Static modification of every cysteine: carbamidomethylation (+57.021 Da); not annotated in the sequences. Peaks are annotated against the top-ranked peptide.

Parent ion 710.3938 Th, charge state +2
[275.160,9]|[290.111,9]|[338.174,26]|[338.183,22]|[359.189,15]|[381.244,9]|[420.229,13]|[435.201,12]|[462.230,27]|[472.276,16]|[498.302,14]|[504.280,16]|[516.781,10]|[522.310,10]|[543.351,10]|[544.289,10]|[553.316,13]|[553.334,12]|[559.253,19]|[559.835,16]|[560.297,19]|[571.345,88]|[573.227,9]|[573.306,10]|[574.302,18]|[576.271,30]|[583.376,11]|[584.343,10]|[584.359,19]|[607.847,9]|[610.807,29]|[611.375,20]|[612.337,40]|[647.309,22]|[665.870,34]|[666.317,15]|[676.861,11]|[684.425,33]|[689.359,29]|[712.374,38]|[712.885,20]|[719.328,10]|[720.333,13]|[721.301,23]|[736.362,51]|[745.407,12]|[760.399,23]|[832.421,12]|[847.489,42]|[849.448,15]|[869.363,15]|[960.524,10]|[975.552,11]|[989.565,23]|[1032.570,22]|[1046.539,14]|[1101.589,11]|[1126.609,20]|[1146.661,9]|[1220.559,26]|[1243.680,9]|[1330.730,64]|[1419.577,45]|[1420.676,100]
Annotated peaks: 573.306 [y6], 736.362 [y7 +Y], 849.448 [y8 +I], 359.189 [b3 +TKE], 472.276 [b4 +L], 571.345 [b5 +V], 684.425 [b6 +I], 847.489 [b7 +Y], 975.552 [b8 +Q], 1032.570 [b9 +G], 516.781 [b9++], 1330.730 [b12 +LNA], 665.870 [b12++], 719.328 [y7-NH3], 832.421 [y8-NH3], 553.334 [b5-H2O], 543.351 [a5], 462.230 [IYQG internal], 504.280 [VIYQ internal]
Best match: TKELVIYQGLNAA [0.99]
Chemical formula: C64H106N16O20; Calculated mass: 1418.7769 Da; Mass error: -2.7 ppm; Bond coverage: 8 of 12; Protein match: Vitamin B12 receptor (CCNA_01826, A0A0H3C7I0); Taxon: Caulobacter vibrioides; Neutral mass: 1418.773 Da; Peptide ends: one end was not made by the enzyme; Order not shown by the fragments: T1-E3, L10-A12

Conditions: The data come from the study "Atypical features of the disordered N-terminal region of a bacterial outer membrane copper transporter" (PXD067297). Sample origin: Caulobacter vibrioides NA1000. Conditions of this sample: strain: NA1000; medium: PYE. The sample was digested using trypsin. Measured on timsTOF Pro.